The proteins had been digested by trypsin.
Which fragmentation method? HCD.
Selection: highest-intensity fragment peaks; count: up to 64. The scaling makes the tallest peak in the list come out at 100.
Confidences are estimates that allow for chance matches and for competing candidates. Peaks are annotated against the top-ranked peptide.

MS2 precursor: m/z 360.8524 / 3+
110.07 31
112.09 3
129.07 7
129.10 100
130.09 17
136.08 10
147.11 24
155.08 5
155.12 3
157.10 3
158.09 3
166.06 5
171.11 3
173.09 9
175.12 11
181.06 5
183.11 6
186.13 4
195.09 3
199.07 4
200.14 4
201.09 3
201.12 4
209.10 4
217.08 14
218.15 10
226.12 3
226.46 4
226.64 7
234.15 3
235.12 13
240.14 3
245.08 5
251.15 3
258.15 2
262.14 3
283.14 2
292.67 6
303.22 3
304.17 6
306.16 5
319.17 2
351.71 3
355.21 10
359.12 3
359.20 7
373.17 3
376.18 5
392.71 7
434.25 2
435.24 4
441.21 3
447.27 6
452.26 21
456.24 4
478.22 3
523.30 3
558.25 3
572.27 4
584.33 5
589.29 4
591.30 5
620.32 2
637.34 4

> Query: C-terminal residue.
K (lysine).

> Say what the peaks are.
[(110.07, "immonium H"), (129.10, "y1-H2O"), (130.09, "y1-NH3"), (147.11, "y1"), (183.11, "b2-NH3"), (200.14, "b2"), (201.12, "y2-NH3"), (218.15, "y2"), (226.64, "y4(2+)"), (306.16, "int(APH)"), (355.21, "y3"), (359.12, "int(DEN)"), (373.17, "int(KDE)"), (434.25, "y4-H2O"), (435.24, "y4-NH3"), (441.21, "y8(2+)"), (452.26, "y4"), (523.30, "y5"), (558.25, "b5"), (637.34, "y6")]

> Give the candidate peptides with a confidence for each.
AKDENAPHAK
Reliability: confident

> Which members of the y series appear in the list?
y1, y2, y3, y4, y5, y6 and y8.

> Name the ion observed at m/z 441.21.
mz=441.21; ion=y8(2+); description=the last 8 residues (DENAPHAK), charge 2+